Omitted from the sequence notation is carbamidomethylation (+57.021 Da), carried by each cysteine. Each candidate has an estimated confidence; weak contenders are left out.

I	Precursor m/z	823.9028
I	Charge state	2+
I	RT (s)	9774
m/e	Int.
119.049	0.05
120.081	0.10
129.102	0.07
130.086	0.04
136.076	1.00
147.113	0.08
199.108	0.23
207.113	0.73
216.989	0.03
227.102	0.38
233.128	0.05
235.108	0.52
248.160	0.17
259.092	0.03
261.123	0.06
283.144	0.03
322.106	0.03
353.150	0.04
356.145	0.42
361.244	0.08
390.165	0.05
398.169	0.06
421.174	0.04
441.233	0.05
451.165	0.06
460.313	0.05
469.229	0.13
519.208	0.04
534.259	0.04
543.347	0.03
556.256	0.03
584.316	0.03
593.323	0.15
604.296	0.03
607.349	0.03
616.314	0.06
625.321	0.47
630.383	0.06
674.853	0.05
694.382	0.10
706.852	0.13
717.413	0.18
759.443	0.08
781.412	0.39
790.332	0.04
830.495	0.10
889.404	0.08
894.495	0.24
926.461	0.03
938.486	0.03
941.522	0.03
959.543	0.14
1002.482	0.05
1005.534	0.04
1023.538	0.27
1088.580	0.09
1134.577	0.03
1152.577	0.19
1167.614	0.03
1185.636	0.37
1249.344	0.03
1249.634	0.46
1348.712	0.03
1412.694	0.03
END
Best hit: SFYPEEISSM(ox)VLTK (confident, 99%)
Modifications: oxidation on M10 | Theoretical neutral mass: 1645.7909 Da | Error: +0.1 ppm | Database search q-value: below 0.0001 | Protein match: Heat shock cognate 71 kDa protein (hspa8, Q90473) | Position in protein: 113-126 | Residues whose order the peaks leave open: S1-F2
Peak identities:
136.076 immonium Y
207.113 a2
235.108 b2
625.321 y11²⁺
1249.634 y11
356.145 PEE internal
781.412 y7
227.102 PE internal
1185.636 y11-CH4SO
1023.538 y9
894.495 y8
199.108 PE-CO internal
1152.577 y10
717.413 y7-CH4SO
248.160 y2
593.323 y11-CH4SO²⁺
959.543 y9-CH4SO
469.229 PEEI internal
706.852 y12²⁺
830.495 y8-CH4SO
694.382 y6
120.081 immonium F
1088.580 y10-CH4SO
147.113 y1
361.244 y3
129.102 y1-H2O
261.123 YP internal
616.314 y11-H2O²⁺
630.383 y6-CH4SO
398.169 b3
390.165 YPE internal
460.313 y4
674.853 y12-CH4SO²⁺
233.128 YP-CO internal
519.208 YPEE internal
1005.534 y9-H2O
421.174 SSM(ox)V internal
130.086 y1-NH3
607.349 y5
1134.577 y10-H2O
543.347 y5-CH4SO
1412.694 y12
322.106 SSM(ox) internal
259.092 EE internal

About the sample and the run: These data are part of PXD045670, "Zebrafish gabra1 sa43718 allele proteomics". In terms of species, the sample is from Danio rerio. Digest: trypsin. For these measurements the instrument was Q Exactive.